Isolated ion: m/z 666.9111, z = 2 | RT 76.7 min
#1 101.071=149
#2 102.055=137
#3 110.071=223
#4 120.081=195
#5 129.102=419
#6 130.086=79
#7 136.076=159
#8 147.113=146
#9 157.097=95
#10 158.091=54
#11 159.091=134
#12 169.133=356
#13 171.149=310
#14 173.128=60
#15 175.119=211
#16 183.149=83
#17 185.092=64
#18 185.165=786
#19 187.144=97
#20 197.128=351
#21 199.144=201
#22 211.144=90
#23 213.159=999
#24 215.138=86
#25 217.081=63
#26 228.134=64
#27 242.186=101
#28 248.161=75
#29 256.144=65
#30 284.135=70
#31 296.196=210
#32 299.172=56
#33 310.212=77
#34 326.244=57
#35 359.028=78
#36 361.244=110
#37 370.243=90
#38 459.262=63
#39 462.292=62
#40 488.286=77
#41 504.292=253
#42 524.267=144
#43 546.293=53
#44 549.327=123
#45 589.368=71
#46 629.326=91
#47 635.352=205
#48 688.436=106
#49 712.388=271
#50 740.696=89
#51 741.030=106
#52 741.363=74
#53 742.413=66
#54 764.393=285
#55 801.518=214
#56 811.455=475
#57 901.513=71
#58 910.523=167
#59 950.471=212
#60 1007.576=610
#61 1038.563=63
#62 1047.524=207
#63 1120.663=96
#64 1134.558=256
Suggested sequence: LVLPVVYSTLTK (prob. 99%)
Chemical formula: C64H109N13O17
Error: +0.9 ppm
Bonds covered: 10 of 11
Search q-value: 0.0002
Residues the ladder does not order: L1-V2
Fragment annotation: [(129.102, "y1-H2O"), (130.086, "y1-NH3"), (136.076, "imm Y"), (147.113, "y1"), (169.133, "internal PV-CO"), (183.149, "internal LP-CO"), (185.165, "a2"), (187.144, "internal TL-CO"), (197.128, "internal PV"), (211.144, "internal LP"), (213.159, "b2"), (215.138, "internal TL"), (248.161, "y2"), (296.196, "internal PVV"), (310.212, "internal VLP"), (326.244, "b3"), (361.244, "y3"), (459.262, "internal PVVY"), (462.292, "y4"), (504.292, "y9++"), (546.293, "internal PVVYS"), (549.327, "y5"), (712.388, "y6"), (811.455, "y7"), (910.523, "y8"), (1007.576, "y9"), (1120.663, "y10")]
Likely co-fragmented peptide: VVSPWEFAIER (2+), giving y1 175.119, b2 199.144, y4 488.286, y5 635.352, y6 764.393, y7 950.471, y8 1047.524, y9 1134.558

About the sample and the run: Sample origin: Dreissena polymorpha. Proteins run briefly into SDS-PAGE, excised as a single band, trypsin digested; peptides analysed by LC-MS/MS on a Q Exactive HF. Enzyme used for proteolysis: trypsin.